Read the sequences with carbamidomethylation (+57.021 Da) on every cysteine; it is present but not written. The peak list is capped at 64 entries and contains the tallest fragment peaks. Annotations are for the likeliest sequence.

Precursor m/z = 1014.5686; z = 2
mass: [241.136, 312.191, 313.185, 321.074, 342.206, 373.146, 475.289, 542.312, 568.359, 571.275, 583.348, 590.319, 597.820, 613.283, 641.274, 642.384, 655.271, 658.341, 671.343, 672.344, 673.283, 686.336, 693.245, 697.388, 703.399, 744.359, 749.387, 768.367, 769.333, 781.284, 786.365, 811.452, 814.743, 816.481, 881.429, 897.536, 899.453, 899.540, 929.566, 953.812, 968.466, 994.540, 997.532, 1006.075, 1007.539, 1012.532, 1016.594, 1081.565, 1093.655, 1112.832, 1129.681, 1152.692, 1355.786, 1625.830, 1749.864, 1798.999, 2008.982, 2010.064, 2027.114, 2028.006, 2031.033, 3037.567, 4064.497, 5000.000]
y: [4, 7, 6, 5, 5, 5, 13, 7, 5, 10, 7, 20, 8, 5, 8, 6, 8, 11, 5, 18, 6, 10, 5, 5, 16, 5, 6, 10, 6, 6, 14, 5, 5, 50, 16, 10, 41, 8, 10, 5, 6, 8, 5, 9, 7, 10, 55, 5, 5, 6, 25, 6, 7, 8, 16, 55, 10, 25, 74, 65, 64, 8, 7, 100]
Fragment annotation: 342.21 (b3), 475.29 (y4), 571.28 (b5), 590.32 (y5), 641.27 (b6-NH3), 703.40 (y6), 768.37 (b7-H2O), 769.33 (b7-NH3), 786.37 (b7), 816.48 (y7), 881.43 (b8-H2O), 899.45 (b8), 929.57 (y8), 994.54 (b9-H2O), 1012.53 (b9), 1016.59 (y9), 1081.57 (b10-H2O), 1129.68 (y10)
ID: LLDDNSQLISLILDLQSK (99%)
Calculated mass: 2027.1150 Da
Mass error: +3.8 ppm
Cleavages seen: 10 of 17
Measured neutral mass: 2027.123 Da

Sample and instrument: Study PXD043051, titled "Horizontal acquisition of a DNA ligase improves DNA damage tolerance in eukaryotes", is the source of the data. The sample was obtained from Adineta vaga. Sample conditions: material: whole animal soluble protein extract. The digesting enzyme was trypsin. The mass spectrometer used for acquisition was timsTOF Pro.